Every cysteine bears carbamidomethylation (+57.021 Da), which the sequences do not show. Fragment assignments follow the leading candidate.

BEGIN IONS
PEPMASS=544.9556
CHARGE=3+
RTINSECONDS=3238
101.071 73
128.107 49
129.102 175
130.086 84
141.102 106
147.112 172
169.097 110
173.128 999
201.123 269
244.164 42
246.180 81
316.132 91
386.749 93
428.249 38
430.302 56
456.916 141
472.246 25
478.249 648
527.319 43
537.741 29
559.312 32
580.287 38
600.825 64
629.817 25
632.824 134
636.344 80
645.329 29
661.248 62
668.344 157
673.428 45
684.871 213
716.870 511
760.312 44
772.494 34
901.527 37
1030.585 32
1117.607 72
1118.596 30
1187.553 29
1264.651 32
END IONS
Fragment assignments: y1 147.11; y2 246.18; y4 430.30; y6 673.43; y7 772.49; y7++ 386.75; y8 901.53; y9 1030.59; y10 1117.61; y10++ 559.31; y11 1264.65; y11++ 632.82; y12++ 668.34; y13++ 716.87; y13+++ 478.25; b2 201.12; y1-H2O 129.10; y1-NH3 130.09; y5-H2O 527.32; y11-CH4SO++ 600.83; y12-CH4SO++ 636.34; y13-CH4SO++ 684.87; a2 173.13; int(PA-CO) 141.10; int(PA) 169.10; int(PAM[Oxidation]) 316.13; int(KDAL) 428.25; int(PAM[Oxidation]SEE) 661.25
Match: TVPAM[Oxidation]SEEVKDALVK
Match probability: 99%
Molecular formula: C70H121N17O25S; Calculated monoisotopic mass: 1631.8440 Da; Precursor mass error: +0.6 ppm; Explained intensity: 89%; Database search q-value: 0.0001; Protein: S1 motif domain-containing protein (AXG93_3384s1210, A0A176WEU9); Location: 176-190

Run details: The sample was prepared from Marchantia polymorpha. The sample: run type: fraction series; material: thallus with rhizoids; pooled conditions: Tak-1, Tak-2, Mpfer-1, Mpmri-1; extract: strong cation exchange fractionation; fraction: SCX fraction 6. Protein cleavage by trypsin. MS/MS on Q Exactive Plus, fragmentation by HCD.